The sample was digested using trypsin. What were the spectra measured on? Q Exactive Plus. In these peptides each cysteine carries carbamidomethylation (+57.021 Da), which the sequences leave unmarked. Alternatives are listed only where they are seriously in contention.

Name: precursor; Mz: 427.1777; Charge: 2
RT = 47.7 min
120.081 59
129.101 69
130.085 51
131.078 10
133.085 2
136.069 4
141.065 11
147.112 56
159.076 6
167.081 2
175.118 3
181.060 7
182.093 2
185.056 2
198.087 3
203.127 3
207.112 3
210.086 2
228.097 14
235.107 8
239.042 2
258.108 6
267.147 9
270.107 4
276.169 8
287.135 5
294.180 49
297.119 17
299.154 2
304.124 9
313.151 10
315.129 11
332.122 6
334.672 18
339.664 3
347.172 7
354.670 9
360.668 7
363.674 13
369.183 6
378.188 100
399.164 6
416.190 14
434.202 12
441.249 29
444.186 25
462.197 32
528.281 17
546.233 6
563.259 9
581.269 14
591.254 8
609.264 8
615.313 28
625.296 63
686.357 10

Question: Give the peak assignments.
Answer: y1 (147.112); y2 (294.180); y3 (441.249); y4 (528.281); y5 (615.313); b2 (239.042); y1-H2O (129.101); y1-NH3 (130.085); y2-H2O (276.169); y5-H2O++ (299.154); y6-H2O++ (334.672); b2-H3PO4 (141.065); b3-H3PO4 (228.097); b4-H3PO4 (315.129); b5-H3PO4 (462.197); b6-H3PO4 (609.264); parent-H3PO4++ (378.188); internal-AS (159.076); internal-SF-CO (207.112); internal-SF (235.107); imm. F (120.081)

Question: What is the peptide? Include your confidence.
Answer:
  S[Phospho]ASSFFK [0.98]

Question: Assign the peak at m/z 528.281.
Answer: Identity of m/z 528.281: y4 - the last 4 residues (SFFK), charge 1+.